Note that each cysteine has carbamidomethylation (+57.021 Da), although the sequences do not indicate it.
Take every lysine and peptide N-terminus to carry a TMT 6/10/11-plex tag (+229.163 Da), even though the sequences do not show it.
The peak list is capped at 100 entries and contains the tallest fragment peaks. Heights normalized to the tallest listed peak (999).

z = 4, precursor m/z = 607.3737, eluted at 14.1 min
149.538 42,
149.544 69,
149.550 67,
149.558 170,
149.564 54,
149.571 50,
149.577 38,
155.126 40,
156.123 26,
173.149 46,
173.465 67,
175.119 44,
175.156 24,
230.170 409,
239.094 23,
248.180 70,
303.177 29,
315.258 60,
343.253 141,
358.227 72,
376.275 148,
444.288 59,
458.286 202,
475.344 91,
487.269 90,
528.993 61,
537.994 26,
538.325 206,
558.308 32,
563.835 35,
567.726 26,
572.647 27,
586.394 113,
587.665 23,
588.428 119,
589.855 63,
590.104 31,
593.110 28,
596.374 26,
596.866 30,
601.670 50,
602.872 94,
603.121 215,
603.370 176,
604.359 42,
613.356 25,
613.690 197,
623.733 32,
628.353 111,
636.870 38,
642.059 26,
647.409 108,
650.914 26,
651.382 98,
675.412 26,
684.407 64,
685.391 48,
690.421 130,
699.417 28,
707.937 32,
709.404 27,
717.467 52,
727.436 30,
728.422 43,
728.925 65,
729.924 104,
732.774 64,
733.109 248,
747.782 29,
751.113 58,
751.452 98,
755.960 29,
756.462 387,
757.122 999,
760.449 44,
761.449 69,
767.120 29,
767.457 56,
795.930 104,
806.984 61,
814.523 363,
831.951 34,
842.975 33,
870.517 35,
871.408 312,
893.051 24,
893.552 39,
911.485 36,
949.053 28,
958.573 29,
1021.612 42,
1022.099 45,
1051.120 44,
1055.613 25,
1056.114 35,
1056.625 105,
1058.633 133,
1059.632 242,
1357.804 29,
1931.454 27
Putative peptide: QEAKPNEKPELVK
Posterior probability: 99%
Chemical formula: C98[13C]16H192N22[15N]4O30
Calculated mass: 2425.4716 Da
Precursor mass error: -2.4 ppm
Explained intensity: 42%
Source protein: 40S ribosomal protein s15-like protein (CTHT_0009120, G0S084)
Protein positions: 73-85
Species: Chaetomium thermophilum
Neutral mass: 2425.466 Da
Order not fixed by the main ion series: none
Assignments:
230.170: tag ion
358.227: b(1)
376.275: y(1)
458.286: b(4)^2
475.344: y(2)
487.269: b(2)
538.325: b(8)^3
558.308: b(3)
563.835: b(6)^2
586.394: y(6)^2
588.428: y(3)
602.872: precursor-18^4
603.121: precursor-17^4
603.370: precursor-17^4 13C
613.690: b(10)^3
623.733: y(10)^3
628.353: b(7)^2
647.409: y(11)^3
650.914: y(7)^2
651.382: b(11)^3
684.407: b(12)^3
690.421: y(12)^3
699.417: y(8)-17^2
707.937: y(8)^2
717.467: y(4)
756.462: y(9)^2
806.984: b(8)^2
814.523: y(5)

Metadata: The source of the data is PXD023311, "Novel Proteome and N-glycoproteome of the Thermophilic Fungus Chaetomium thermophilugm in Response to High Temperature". Species: Thermochaetoides thermophila. Sample conditions: strain: CGMCC 3.17990; material: mycelium; medium: CCM medium; time: 3 days growth; temperature: 30, 50 and 55 °C mixed in one TMT set; fraction: 4. Proteolysis was carried out with trypsin. Acquisition details: instrument Q Exactive Plus, fragmentation HCD.